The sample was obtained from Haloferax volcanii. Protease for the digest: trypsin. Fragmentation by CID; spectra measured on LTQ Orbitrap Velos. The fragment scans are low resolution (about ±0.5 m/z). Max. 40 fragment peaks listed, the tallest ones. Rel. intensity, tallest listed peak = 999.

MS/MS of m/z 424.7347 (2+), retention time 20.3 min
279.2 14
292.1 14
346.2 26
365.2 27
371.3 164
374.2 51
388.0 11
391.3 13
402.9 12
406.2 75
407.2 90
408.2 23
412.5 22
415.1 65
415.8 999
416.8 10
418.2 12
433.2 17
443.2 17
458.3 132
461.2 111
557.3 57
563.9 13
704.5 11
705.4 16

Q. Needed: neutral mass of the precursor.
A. Taking the proton mass 1.00728 off the m/z and then multiplying by 2 gives 847.455 Da.

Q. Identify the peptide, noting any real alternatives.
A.
1. QYVSPVR (strong, 95%)

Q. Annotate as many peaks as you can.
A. y3 371.3; b3-NH3 374.2; parent-H2O^2 415.8; y4 458.3; b4-NH3 461.2

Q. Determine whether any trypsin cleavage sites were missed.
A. Zero.

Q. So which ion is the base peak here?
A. m/z 415.8, ion parent-H2O^2, the whole peptide after loss of water.